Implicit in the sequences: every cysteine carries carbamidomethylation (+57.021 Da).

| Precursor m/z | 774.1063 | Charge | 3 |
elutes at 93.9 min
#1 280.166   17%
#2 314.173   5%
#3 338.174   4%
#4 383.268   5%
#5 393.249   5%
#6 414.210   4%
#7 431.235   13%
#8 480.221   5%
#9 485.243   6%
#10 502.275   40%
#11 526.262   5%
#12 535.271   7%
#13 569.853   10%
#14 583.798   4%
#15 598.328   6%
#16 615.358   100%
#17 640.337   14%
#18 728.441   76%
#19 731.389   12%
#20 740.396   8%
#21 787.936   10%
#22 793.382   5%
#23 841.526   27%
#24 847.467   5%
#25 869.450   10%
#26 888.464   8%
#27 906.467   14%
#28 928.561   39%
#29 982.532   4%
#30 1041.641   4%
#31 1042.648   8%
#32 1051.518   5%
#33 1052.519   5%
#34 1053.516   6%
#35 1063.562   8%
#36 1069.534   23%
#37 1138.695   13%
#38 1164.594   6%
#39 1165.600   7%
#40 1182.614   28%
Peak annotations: y3 at 431.235; y4 at 502.275; y5 at 615.358; y6 at 728.441; y7 at 841.526; y8 at 928.561; y9 at 1041.641; y10 at 1138.695; y10++ at 569.853; b3 at 314.173; b7 at 793.382; b8 at 906.467; b9 at 1069.534; b9++ at 535.271; b10 at 1182.614; b11++ at 640.337; b13++ at 740.396; y3-NH3 at 414.210; y4-NH3 at 485.243; y5-NH3 at 598.328; b8-H2O at 888.464; b9-H2O at 1051.518; b9-NH3 at 1052.519; b9-H2O++ at 526.262; b10-H2O at 1164.594; b10-NH3 at 1165.600; b13-H2O++ at 731.389; b14-H2O++ at 787.936; int. LDNH at 480.221; b9-NH3 isotope at 1053.516
Top hit: EALLDNHLYLPLSIIIAQQR (99%)
Mods: none
Elemental formula: C106H174N28O30
Calculated mass: 2319.2951 Da
Precursor error: +0.9 ppm
Intensity explained: 88%
Bonds covered: 12 of 19
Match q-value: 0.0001

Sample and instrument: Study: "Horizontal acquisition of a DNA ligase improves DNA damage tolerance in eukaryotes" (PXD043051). Sample: Adineta vaga. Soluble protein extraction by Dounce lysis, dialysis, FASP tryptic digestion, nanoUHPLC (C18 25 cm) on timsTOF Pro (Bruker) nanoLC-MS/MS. Sample details: material: whole animal soluble protein extract. Protease for the digest: trypsin. Analysis was carried out on timsTOF Pro.